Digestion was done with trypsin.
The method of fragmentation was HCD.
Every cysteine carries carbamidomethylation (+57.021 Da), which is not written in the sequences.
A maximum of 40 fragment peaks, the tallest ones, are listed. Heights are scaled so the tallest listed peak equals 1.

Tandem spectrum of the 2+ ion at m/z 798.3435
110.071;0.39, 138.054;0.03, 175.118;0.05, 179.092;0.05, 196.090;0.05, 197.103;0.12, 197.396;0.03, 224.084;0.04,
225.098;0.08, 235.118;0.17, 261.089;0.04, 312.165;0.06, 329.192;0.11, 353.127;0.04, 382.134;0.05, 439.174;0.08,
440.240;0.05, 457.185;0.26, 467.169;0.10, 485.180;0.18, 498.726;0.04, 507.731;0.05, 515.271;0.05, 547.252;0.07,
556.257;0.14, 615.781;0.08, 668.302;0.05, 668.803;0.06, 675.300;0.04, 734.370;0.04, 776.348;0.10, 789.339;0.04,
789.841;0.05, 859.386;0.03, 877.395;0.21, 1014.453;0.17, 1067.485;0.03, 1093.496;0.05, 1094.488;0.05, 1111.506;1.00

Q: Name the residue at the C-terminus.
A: Arginine (R)

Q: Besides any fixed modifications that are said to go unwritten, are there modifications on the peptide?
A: No reportable modification.

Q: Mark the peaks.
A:
m/z 175.118: y1 +R
m/z 329.192: y3 +PG
m/z 515.271: y4 +W
m/z 675.300: y5 +C
m/z 776.348: y6 +T
m/z 877.395: y7 +T
m/z 1014.453: y8 +H
m/z 507.731: y8++
m/z 1111.506: y9 +P
m/z 556.257: y9++
m/z 668.302: y11++ +SH
m/z 261.089: b2 +ME
m/z 485.180: b4 +SH
m/z 312.165: y3-NH3
m/z 859.386: y7-H2O
m/z 498.726: y8-H2O++
m/z 1093.496: y9-H2O
m/z 1094.488: y9-NH3
m/z 547.252: y9-H2O++
m/z 615.781: y10-H2O++
m/z 467.169: b4-H2O
m/z 457.185: a4
m/z 789.339: prec-H2O++
m/z 197.103: internal-SH-CO
m/z 225.098: internal-SH
m/z 235.118: internal-HP
m/z 110.071: imm H
m/z 668.803: y11++ isotope
m/z 789.841: prec-H2O++ isotope

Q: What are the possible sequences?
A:
1. MESHPHTTCWPGR [very strong]